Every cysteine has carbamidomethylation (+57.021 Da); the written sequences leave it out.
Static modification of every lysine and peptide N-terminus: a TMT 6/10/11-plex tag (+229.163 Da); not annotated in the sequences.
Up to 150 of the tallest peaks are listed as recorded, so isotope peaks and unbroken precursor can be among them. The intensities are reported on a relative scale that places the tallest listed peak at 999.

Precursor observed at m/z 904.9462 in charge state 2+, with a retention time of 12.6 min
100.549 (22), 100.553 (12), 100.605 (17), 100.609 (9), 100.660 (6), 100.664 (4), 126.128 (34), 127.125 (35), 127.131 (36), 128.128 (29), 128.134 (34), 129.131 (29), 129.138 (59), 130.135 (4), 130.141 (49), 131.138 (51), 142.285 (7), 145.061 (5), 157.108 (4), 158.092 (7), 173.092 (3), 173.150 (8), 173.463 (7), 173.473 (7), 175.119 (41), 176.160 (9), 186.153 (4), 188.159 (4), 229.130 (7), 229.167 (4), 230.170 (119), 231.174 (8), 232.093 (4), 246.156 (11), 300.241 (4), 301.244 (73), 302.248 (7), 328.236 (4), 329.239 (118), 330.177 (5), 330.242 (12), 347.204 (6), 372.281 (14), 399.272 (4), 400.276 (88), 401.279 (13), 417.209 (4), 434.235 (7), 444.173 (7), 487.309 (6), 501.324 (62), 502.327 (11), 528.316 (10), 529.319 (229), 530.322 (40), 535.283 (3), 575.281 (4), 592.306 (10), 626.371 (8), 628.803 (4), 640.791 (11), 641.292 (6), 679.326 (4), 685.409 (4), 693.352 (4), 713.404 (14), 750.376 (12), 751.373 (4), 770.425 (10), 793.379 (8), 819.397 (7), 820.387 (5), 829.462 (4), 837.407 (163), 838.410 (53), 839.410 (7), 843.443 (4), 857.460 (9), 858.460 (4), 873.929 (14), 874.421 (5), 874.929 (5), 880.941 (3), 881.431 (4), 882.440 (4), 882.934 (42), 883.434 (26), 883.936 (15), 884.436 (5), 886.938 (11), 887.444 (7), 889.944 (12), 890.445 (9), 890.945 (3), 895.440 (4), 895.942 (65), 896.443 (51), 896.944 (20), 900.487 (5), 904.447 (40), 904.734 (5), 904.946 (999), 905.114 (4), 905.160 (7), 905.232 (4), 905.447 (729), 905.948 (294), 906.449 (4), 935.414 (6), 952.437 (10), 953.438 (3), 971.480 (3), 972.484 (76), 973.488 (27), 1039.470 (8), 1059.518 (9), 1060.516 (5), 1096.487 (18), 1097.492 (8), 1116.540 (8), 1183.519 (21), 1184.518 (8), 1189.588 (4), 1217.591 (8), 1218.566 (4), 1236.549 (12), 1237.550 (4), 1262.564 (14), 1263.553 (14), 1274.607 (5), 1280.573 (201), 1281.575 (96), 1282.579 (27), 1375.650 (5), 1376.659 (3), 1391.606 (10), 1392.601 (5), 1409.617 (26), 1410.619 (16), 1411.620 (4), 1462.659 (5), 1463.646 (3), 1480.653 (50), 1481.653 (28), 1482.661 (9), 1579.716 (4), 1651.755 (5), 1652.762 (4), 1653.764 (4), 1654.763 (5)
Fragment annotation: 175.119 = y1 +R | 246.156 = y2 +A | 347.204 = y3 +T | 434.235 = y4 +S | 535.283 = y5 +T | 592.306 = y6 +G | 693.352 = y7 +T | 750.376 = y8 +G | 837.407 = y9 +S | 952.437 = y10 +D | 1039.470 = y11 +S | 1096.487 = y12 +G | 1183.519 = y13 +S | 1280.573 = y14 +P | 640.791 = y14 2+ | 1409.617 = y15 +E | 1480.653 = y16 +A | 329.239 = b1 +V | 400.276 = b2 +A | 529.319 = b3 +E | 626.371 = b4 +P | 713.404 = b5 +S | 770.425 = b6 +G | 857.460 = b7 +S | 972.484 = b8 +D | 1059.518 = b9 +S | 1116.540 = b10 +G | 1217.591 = b11 +T | 1274.607 = b12 +G | 1375.650 = b13 +T | 157.108 = y1-H2O | 158.092 = y1-NH3 | 229.130 = y2-NH3 | 330.177 = y3-NH3 | 417.209 = y4-NH3 | 575.281 = y6-NH3 | 819.397 = y9-H2O | 820.387 = y9-NH3 | 935.414 = y10-NH3 | 1262.564 = y14-H2O | 1391.606 = y15-H2O | 301.244 = a1 | 372.281 = a2 | 501.324 = a3 | 685.409 = a5 | 829.462 = a7 | 1189.588 = a11 | 895.942 = precursor-H2O 2+ | 904.946 = precursor 2+ | 145.061 = internal SG | 173.092 = internal TA | 232.093 = internal SGS | 444.173 = internal PSGSD | 230.170 = cleaved tag | 126.128 = tag reporter | 127.125 = tag reporter | 127.131 = tag reporter | 128.128 = tag reporter | 128.134 = tag reporter | 129.131 = tag reporter | 129.138 = tag reporter | 130.135 = tag reporter | 130.141 = tag reporter | 131.138 = tag reporter | 231.174 = cleaved tag isotope | 302.248 = a1 isotope | 330.242 = b1 isotope | 401.279 = b2 isotope | 502.327 = a3 isotope | 530.322 = b3 isotope | 641.292 = y14 2+ isotope | 751.373 = y8 isotope | 838.410 = y9 isotope | 839.410 = y9 2nd isotope | 858.460 = b7 isotope | 896.443 = precursor-H2O 2+ isotope | 896.944 = precursor-H2O 2+ 2nd isotope | 953.438 = y10 isotope | 973.488 = b8 isotope | 1060.516 = b9 isotope | 1097.492 = y12 isotope | 1184.518 = y13 isotope | 1281.575 = y14 isotope | 1282.579 = y14 2nd isotope | 1376.659 = b13 isotope | 1392.601 = y15-H2O isotope | 1410.619 = y15 isotope | 1411.620 = y15 2nd isotope | 1481.653 = y16 isotope | 1482.661 = y16 2nd isotope
Interpretation: VAEPSGSDSGTGTSTAR (prob. 99%)
Modifications: only the fixed ones
Molecular formula: C69[13C]4H122N21[15N]O31
Monoisotopic mass: 1807.8751 Da
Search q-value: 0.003
Source protein: Uncharacterized protein (CTHT_0062390, G0SE46)
Location: 18-34
Neutral mass: 1807.878 Da
Residues the ladder does not order: none

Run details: The biological material was derived from Thermochaetoides thermophila. Protease used: trypsin. For these measurements the instrument was Q Exactive Plus and fragmentation was done by HCD.